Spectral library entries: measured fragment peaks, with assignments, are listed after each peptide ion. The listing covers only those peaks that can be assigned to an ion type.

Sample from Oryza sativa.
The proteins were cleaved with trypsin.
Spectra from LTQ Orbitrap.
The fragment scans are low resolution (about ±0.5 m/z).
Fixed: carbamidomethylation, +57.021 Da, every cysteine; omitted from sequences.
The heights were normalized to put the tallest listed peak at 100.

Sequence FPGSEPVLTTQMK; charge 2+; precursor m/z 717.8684
245.17/3 b2
371.31/9 b4-H2O
500.37/11 b5-H2O
507.42/8 y4
518.28/15 b5
608.27/13 y5
609.44/3 y5 isotope
644.64/55 y12++
820.57/4 y7
827.48/6 b8
917.51/100 y8
918.55/30 y8 isotope
1046.53/14 y9
1133.50/7 y10
1139.67/3 b11-H2O
1157.38/5 b11
1190.53/19 y11
1191.60/5 y11 isotope
1288.60/3 b12
Confidence in the match: very strong, 99%

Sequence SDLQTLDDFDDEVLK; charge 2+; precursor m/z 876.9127
260.10/2 y2
426.03/2 b4-H2O
444.17/4 b4
488.37/3 y4
527.13/5 b5-H2O
545.30/6 b5
603.39/6 y5
640.19/27 b6-H2O
658.11/18 b6
710.31/10 y12-H2O++
718.28/13 y6
755.31/5 b7-H2O
766.77/20 y13-H2O++
773.13/10 b7
775.82/8 y13++
865.29/17 y7
980.34/27 y8
1017.38/3 b9-H2O
1077.41/3 y9-H2O
1095.47/100 y9
1150.28/4 b10
1208.41/42 y10
1291.47/4 y11-H2O
1309.35/64 y11
1394.32/5 b12
1419.65/2 y12-H2O
1493.57/9 b13
1588.50/9 b14-H2O
1606.43/20 b14
Confidence in the match: very strong, 99%

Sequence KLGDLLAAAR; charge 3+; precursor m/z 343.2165
159.23/3 y3++
194.67/22 y4++
246.26/17 y2
251.21/4 y5++
317.24/40 y3
320.54/35 b6++
356.13/14 b7++ or y7-H2O++
388.29/100 y4
391.73/4 b8++
527.29/39 b5
640.37/27 b6
711.44/4 b7
Confidence in the match: very strong, 99%

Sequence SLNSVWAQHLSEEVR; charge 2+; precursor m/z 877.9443
274.25/8 y2
384.12/4 b4-H2O
403.27/9 y3
483.26/8 b5-H2O
501.39/4 b5
532.34/5 y4
619.52/40 y5
620.40/8 y5 isotope
627.82/18 y10++
669.49/6 b6-H2O
687.35/4 b6
732.45/28 y6
733.46/5 y6 isotope
758.50/4 b7
778.21/20 y13++
869.46/32 y7
870.65/7 y7 isotope
997.69/33 y8
998.67/13 y8 isotope
1005.53/3 b9-H2O
1023.59/19 b9
1068.57/56 y9
1069.66/27 y9 isotope
1136.67/24 b10
1137.57/7 b10 isotope
1254.65/100 y10
1255.64/53 y10 isotope
1353.71/12 y11
1481.62/14 b13
1482.68/9 b13 isotope
Confidence in the match: very strong, 99%